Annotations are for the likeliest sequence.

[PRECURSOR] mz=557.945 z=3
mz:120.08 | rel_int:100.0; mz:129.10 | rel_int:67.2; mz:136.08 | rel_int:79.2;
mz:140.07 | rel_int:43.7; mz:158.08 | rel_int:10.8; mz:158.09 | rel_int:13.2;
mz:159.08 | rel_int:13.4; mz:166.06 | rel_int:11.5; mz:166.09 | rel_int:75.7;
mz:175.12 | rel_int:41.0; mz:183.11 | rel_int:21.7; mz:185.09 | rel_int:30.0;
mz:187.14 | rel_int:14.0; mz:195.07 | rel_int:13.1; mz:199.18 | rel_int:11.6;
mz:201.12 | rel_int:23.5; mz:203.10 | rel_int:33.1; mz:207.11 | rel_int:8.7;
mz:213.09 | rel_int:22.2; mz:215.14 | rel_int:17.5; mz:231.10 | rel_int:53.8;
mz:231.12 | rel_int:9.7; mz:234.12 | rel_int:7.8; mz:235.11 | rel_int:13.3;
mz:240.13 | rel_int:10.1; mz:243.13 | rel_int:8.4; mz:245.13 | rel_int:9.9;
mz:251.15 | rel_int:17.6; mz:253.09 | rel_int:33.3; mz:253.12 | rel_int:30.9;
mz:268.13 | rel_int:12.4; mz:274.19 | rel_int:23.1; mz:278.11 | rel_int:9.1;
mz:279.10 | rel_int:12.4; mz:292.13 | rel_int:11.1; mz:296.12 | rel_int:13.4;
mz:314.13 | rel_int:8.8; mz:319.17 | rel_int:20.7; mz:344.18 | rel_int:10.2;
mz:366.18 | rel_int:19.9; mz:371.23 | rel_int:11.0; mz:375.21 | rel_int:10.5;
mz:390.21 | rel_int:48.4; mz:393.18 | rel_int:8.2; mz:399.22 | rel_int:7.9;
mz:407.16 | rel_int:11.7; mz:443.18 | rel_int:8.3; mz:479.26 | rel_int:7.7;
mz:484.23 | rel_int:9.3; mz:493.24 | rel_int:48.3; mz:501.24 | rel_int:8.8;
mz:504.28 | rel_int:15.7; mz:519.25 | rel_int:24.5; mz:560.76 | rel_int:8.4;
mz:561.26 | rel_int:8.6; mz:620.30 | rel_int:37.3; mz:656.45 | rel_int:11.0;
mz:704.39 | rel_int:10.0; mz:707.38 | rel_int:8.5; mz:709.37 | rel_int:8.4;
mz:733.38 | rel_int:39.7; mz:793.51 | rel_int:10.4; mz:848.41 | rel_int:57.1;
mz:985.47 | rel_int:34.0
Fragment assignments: y(1) 175.12 | y(3) 319.17 | y(4) 390.21 | y(5) 519.25 | y(6) 620.30 | y(7) 733.38 | y(8) 848.41 | y(9) 985.47 | y(9)(2+) 493.24 | b(2) 231.10 | y(1)-NH3 158.09 | y(2)-NH3 245.13 | y(5)-H2O 501.24 | y(9)-H2O(2+) 484.23 | b(2)-H2O 213.09 | b(3)-H2O 314.13 | b(4)-H2O 443.18 | a(2) 203.10 | int(TEI) 344.18 | int(IHD) 366.18 | int(IIHD) 479.26
Candidates:
  ETTEIIHDITEAGSR, 99%
PTMs: none
Calculated monoisotopic mass: 1670.8111 Da
Bond coverage: 9 of 14
Protein match: Methyl-accepting chemotaxis protein DmcA (dmcA, F7IV85)
Location: 593-607
Protein's organism: Treponema denticola

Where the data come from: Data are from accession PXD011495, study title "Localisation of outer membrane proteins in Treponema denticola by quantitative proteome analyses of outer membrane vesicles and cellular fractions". Source organism: Treponema denticola ATCC 35405. Label-free proteomics of Treponema denticola outer membrane vesicles and cellular fractions to localise outer membrane proteins and lipoproteins. Whole cell samples are compared with other fractions across replicates. Conditions of this sample: strain: ATCC 35405. The digest was prepared with trypsin. The instrument used was Q Exactive.